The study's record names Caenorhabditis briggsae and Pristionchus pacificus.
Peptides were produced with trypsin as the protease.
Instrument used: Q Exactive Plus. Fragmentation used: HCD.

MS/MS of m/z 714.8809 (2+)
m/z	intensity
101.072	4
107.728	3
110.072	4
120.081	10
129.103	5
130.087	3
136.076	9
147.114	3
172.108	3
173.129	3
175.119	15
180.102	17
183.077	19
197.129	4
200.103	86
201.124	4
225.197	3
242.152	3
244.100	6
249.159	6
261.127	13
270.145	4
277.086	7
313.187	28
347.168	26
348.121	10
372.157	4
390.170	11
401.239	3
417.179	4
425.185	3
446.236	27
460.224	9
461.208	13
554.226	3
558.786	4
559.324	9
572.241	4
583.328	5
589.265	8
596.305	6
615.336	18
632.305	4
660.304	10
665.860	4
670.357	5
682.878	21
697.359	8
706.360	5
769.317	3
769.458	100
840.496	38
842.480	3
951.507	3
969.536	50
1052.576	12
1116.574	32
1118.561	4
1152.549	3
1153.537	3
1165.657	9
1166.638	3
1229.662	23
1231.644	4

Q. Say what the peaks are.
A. 175.119 (y1 +R), 347.168 (y3 +GD), 446.236 (y4 +V), 559.324 (y5 +I), 769.458 (y7 +PL), 840.496 (y8 +A), 969.536 (y9 +E), 1116.574 (y10 +M[Oxidation]), 558.786 (y10^2+), 1229.662 (y11 +L), 615.336 (y11^2+), 200.103 (b2 +AQ), 313.187 (b3 +L), 460.224 (b4 +M[Oxidation]), 589.265 (b5 +E), 660.304 (b6 +A), 1052.576 (y10-CH4SO), 1165.657 (y11-CH4SO), 670.357 (y12-H2O^2+), 183.077 (b2-NH3), 572.241 (b5-NH3), 596.305 (b6-CH4SO), 172.108 (a2), 632.305 (a6), 682.878 (parent-CH4SO^2+), 706.360 (parent-NH3^2+), 242.152 (int QL), 261.127 (int LM[Oxidation]), 277.086 (int M[Oxidation]E), 348.121 (int M[Oxidation]EA), 372.157 (int LM[Oxidation]E-H2O), 390.170 (int LM[Oxidation]E), 461.208 (int LM[Oxidation]EA), 101.072 (imm. Q)

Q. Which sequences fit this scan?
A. AQLM[Oxidation]EAPLIVGDR
Posterior probability: 99%
Not ruled out: none

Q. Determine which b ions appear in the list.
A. b2, b3, b4, b5 and b6.

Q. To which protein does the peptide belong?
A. Dolichyl-diphosphooligosaccharide--protein glycosyltransferase 48 kDa subunit (WBGene00112368, A0A2A6D3I9, Pristionchus pacificus), residues 855 to 867.